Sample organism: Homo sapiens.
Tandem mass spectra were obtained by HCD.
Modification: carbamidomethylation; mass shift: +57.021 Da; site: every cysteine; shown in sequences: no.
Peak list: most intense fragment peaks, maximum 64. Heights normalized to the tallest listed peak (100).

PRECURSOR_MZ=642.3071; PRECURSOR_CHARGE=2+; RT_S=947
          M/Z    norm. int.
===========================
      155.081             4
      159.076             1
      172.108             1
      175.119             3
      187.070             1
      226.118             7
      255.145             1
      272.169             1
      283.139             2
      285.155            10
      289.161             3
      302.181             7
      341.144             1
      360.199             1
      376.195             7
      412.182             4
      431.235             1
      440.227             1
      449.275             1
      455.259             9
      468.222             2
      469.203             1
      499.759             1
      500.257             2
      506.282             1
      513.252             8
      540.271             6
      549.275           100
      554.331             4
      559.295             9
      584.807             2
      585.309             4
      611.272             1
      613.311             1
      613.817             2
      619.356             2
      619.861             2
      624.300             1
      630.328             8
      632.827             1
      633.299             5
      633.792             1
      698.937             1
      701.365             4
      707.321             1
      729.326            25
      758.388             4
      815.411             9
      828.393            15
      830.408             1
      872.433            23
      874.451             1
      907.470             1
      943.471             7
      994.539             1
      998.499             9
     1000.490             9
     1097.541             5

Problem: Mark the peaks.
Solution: {"y15²⁺": 549.275, "y12": 872.433, "y14": 1000.490, "y11": 815.411, "y7": 559.295, "y8": 630.328, "int(PGA)": 226.118, "y13": 943.471, "p-H2O²⁺": 633.299, "y15": 1097.541, "y9": 701.365, "y10": 758.388, "b5": 412.182, "int(PG)": 155.081, "y1": 175.119, "int(PGAG)": 283.139, "p-NH3²⁺": 633.792, "a2": 159.076, "b4": 341.144, "y4": 360.199, "b6": 469.203, "b2": 187.070, "y5": 431.235, "y8-NH3": 613.311}

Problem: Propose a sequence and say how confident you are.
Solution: GEPGAGGGAAGAAGAGR
Conf.: 99%

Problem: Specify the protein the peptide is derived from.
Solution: La-related protein 1 (LARP1, Q6PKG0), residues 97 to 113.

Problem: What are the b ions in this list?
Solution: b2, b4, b5 and b6.

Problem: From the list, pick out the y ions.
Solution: y1, y4, y5, y7, y8, y9, y10, y11, y12, y13, y14 and y15.